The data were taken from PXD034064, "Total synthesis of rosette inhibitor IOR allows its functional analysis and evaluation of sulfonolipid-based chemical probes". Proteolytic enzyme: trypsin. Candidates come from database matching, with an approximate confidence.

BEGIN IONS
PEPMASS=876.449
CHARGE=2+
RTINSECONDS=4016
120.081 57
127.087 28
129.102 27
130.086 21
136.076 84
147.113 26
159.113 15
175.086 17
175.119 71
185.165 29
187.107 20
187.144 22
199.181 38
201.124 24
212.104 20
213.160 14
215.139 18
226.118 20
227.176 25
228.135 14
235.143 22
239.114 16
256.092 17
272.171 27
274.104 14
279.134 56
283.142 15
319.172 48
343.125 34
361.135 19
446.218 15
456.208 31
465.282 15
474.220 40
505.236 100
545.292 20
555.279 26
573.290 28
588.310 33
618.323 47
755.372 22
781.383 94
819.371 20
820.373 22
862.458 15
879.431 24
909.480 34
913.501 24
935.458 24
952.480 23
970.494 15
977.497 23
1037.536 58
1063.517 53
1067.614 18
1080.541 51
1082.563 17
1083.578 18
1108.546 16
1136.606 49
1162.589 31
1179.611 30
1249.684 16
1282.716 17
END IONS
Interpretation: VSGSELVQK[Carbamyl]YIGEGSR
Match confidence: strong, 90%
Runners-up: none found
PTMs: carbamylation on K9
Molecular formula: C74H122N22O27
Calculated monoisotopic mass: 1750.8850 Da
Bond coverage: 9 of 15
Protein: Peptidase 26S subunit (PTSG_01777, F2TYX8)
Protein positions: 218-233
Taxon: Salpingoeca rosetta
Measured neutral mass: 1750.883 Da
Stretches of unproven order: V1-S2, G3-L6, G12-E13, G14-S15
Ions assigned: 505.24 = y5, 781.38 = y7, 136.08 = Y immonium, 175.12 = y1, 1063.52 = y9-NH3, 1080.54 = y9, 319.17 = y3, 618.32 = y6, 1162.59 = y10-NH3, 1179.61 = y10, 573.29 = b6, 555.28 = b6-H2O, 935.46 = y8-NH3, 952.48 = y8, 226.12 = b3-H2O, 187.11 = b2, 545.29 = a6, 361.14 = int SGSE, 256.09 = int GSE-H2O, 159.11 = a2, 274.10 = int GSE